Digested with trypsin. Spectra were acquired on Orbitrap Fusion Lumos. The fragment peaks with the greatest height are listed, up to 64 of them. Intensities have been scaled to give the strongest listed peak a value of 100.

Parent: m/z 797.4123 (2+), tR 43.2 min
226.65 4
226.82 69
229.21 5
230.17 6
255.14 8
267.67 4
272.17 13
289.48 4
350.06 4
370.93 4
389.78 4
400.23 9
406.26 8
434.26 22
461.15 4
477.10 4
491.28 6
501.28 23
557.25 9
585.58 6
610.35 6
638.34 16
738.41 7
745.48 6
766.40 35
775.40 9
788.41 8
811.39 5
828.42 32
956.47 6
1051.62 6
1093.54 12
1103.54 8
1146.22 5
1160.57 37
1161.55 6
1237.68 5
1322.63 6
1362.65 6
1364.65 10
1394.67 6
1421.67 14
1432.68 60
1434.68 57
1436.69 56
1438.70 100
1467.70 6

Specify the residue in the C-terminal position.
That is arginine (R).

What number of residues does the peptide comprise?
Residues: 11.

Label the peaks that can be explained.
272.17 (y2) | 400.23 (y3) | 501.28 (y4) | 828.42 (y7) | 956.47 (y8) | 1103.54 (y9) | 1160.57 (y10) | 434.26 (b1) | 491.28 (b2) | 638.34 (b3) | 766.40 (b4) | 1093.54 (b7) | 255.14 (y2-NH3) | 811.39 (y7-NH3) | 406.26 (a1) | 610.35 (a3) | 738.41 (a4) | 788.41 (prec-H2O 2+) | 557.25 (int(PTETQ))

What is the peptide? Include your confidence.
[TMTpro]-EGFQPTETQPR (confidence 0.99)

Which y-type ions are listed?
y2, y3, y4, y7, y8, y9 and y10.

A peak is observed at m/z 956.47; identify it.
Assignment for m/z 956.47: y8, i.e. the last 8 residues (QPTETQPR), charge 1+.

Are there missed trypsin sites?
None.